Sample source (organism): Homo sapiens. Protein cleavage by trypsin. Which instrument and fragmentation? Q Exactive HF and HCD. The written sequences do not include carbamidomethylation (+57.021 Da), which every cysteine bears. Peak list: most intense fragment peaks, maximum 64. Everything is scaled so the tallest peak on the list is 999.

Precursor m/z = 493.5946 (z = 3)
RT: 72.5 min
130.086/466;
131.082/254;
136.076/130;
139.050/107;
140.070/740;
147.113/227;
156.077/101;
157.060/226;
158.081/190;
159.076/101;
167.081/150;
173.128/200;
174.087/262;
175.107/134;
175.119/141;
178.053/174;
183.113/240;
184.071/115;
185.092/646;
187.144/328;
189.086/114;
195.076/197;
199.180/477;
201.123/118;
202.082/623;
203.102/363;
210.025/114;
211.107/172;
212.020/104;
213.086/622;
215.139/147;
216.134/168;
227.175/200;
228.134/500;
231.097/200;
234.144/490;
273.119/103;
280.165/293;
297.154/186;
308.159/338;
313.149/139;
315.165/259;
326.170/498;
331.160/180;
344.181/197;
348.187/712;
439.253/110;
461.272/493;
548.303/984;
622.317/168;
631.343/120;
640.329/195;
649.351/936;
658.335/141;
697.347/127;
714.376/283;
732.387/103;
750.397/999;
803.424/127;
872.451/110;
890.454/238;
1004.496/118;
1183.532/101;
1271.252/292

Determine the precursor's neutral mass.
(m/z − 1.00728) × 3 = 1477.762 Da.

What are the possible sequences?
ETLLNSATTSLNSK [0.99]

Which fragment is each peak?
130.086 is y1-NH3, 131.082 is internal SA-CO, 147.113 is y1, 159.076 is internal SA, 173.128 is internal SL-CO, 174.087 is internal NS-CO, 183.113 is internal SL-H2O, 184.071 is internal NS-H2O, 187.144 is internal TL-CO, 189.086 is internal TS, 199.180 is internal LL-CO, 201.123 is internal SL, 202.082 is internal NS, 203.102 is a2, 213.086 is b2-H2O, 215.139 is internal TL, 216.134 is y2-H2O, 227.175 is internal LL, 228.134 is internal LN, 231.097 is b2, 234.144 is y2, 273.119 is internal NSA, 297.154 is internal LNS-H2O, 315.165 is internal LNS, 326.170 is b3-H2O, 331.160 is y3-NH3, 344.181 is b3, 348.187 is y3, 439.253 is b4-H2O, 461.272 is y4, 548.303 is y5, 631.343 is y6-H2O, 640.329 is b6-H2O, 649.351 is y6, 658.335 is b6, 732.387 is y7-H2O, 750.397 is y7, 803.424 is y8-H2O, 890.454 is y9-H2O, 1004.496 is y10-H2O

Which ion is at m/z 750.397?
m/z 750.397 represents y7, namely the last 7 residues (TTSLNSK), charge 1+.